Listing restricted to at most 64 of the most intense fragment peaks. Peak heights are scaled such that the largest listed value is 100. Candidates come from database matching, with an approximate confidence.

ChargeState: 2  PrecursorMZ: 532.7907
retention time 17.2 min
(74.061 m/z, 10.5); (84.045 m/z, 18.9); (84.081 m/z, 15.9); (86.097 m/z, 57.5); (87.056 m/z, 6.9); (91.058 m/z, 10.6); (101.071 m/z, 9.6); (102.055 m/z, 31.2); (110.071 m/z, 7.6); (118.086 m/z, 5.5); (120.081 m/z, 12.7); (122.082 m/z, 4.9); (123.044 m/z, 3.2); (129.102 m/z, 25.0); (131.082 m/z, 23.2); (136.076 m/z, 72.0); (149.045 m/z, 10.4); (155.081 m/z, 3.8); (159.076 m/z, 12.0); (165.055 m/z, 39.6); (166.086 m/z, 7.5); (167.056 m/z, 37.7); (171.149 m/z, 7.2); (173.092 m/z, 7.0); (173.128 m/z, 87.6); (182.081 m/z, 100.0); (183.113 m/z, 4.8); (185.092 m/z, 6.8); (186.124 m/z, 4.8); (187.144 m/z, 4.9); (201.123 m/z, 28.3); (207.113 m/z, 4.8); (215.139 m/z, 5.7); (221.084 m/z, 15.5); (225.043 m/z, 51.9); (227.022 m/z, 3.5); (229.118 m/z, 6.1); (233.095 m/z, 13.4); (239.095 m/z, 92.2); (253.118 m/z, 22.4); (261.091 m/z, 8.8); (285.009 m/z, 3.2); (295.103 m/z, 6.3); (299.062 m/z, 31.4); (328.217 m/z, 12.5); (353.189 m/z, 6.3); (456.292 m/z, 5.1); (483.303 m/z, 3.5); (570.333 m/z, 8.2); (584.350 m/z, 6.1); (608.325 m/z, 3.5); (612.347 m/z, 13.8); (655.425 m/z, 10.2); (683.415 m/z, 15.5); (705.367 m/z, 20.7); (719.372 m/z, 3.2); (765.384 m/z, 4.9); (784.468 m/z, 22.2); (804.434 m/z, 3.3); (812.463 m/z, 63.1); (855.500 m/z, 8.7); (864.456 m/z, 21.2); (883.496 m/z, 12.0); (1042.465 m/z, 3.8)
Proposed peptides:
* TVVRNLEAY: 99%
Modified residues: none
Formula: C47H77N13O15
Error: +0.6 ppm
Precursor neutral mass: 1063.567 Da
Residues whose order the peaks leave open: T1-V2
Peak labels: a1 (74.061) | imm E-H2O (84.045) | imm L/I (86.097) | imm N (87.056) | imm E (102.055) | imm Y (136.076) | a2 (173.128) | y1 (182.081) | b2-H2O (183.113) | b2 (201.123) | y2 (253.118) | b4 (456.292) | internal-VRNL (483.303) | b5 (570.333) | a6 (655.425) | b6 (683.415) | y6 (765.384) | a7 (784.468) | b7 (812.463) | a8 (855.500) | y7 (864.456) | b8 (883.496)

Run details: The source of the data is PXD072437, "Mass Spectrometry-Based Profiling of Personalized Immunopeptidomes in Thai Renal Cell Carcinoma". Derived from Homo sapiens. Conditions of this sample: material: kidney tumour tissue; clinical group: renal cell carcinoma; extract: HLA class I immunopeptides (W6/32 immunoprecipitation); fraction: 1. No enzymatic digestion preceded the measurement of these peptides. Acquired on Q Exactive HF.